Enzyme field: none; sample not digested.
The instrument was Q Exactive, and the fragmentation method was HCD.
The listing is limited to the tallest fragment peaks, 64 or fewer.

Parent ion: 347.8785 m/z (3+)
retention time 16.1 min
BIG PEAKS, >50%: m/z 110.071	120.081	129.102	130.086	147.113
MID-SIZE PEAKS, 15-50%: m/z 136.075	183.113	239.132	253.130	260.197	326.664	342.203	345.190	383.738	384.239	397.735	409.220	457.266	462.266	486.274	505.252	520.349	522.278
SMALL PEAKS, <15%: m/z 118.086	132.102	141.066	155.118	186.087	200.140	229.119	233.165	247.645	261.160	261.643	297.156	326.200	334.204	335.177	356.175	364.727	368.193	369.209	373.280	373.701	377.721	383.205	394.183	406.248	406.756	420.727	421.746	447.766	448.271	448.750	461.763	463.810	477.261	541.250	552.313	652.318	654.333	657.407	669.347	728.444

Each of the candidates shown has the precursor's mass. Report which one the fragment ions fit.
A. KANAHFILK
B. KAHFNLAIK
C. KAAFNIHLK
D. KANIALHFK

Which one? A, KANAHFILK. A count of matched b and y ions gives 14 for A, 5 for B, 5 for C and 6 for D.

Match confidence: very high, 99%
Explained peaks: [(147.113, "y1"), (260.197, "y2"), (373.280, "y3"), (520.349, "y4"), (657.407, "y5"), (728.444, "y6"), (364.727, "y6(2+)"), (421.746, "y7(2+)"), (457.266, "y8(2+)"), (200.140, "b2"), (522.278, "b5"), (261.643, "b5(2+)"), (669.347, "b6"), (335.177, "b6(2+)"), (129.102, "y1-18"), (130.086, "y1-17"), (448.750, "y8-17(2+)"), (183.113, "b2-17"), (297.156, "b3-17"), (368.193, "b4-17"), (505.252, "b5-17"), (253.130, "b5-17(2+)"), (652.318, "b6-17"), (326.664, "b6-17(2+)"), (383.205, "b7-17(2+)"), (342.203, "prec-17(3+)"), (186.087, "int AN"), (233.165, "int FI-28"), (261.160, "int FI"), (394.183, "int ANAH"), (110.071, "imm(H)"), (120.081, "imm(F)")]